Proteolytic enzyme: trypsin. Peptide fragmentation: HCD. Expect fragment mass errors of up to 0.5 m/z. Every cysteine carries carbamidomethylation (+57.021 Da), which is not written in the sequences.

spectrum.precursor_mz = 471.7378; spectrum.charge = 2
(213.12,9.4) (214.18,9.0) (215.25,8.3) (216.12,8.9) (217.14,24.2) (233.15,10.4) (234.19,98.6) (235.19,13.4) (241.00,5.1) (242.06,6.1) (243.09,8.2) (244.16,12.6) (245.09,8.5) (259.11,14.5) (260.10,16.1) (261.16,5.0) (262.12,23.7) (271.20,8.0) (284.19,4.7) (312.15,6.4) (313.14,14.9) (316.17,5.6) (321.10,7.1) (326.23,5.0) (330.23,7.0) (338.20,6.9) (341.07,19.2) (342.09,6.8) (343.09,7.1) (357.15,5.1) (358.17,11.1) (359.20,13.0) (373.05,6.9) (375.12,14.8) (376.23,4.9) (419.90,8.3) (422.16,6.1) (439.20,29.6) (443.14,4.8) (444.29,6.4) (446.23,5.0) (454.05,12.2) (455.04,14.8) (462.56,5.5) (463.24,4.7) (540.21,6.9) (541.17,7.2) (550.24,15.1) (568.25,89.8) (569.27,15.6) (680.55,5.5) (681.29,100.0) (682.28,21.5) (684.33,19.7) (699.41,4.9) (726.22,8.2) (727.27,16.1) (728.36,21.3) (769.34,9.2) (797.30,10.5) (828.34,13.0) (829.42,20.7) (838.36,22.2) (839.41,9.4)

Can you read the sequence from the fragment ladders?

Precursor record: m/z 471.7378 | charge 2+ | neutral mass 941.461 Da.

y series, C-terminal end first, starting from the mass of water plus a proton (19.018):
y2 338.20: +319.18 = tentatively R + Y, order unknown
y3 439.20: +101.00 = T
y4 568.25: +129.05 = E
y5 681.29: +113.04 = L/I
y6 828.34: +147.05 = F
MH+ - last y ion: 114.13 = N

The b-ion series, read from the N-terminus, with a start of 1.007 (one proton):
b2 262.12: +261.11 = tentatively C(+57.02) + T, or F + N, or M(+15.99) + N, order unknown
b3 375.12: +113.00 = L/I

These singly charged ions give only part of the sequence: NFLET[319.18]. L = Leu or Ile.

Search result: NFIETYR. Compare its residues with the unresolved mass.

- YR: calculated 319.164, observed 319.18
Total: 941.461 Da calculated, 941.461 Da from the precursor.

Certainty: confident
Fragment matches: 234.19 (a2) | 244.16 (b2-H2O) | 262.12 (b2) | 321.10 (y2-NH3) | 338.20 (y2) | 357.15 (b3-H2O) | 358.17 (b3-NH3) | 375.12 (b3) | 376.23 (b3 isotope) | 422.16 (y3-NH3) | 439.20 (y3) | 550.24 (y4-H2O) | 568.25 (y4) | 569.27 (y4 isotope) | 681.29 (y5) | 682.28 (y5 isotope) | 828.34 (y6)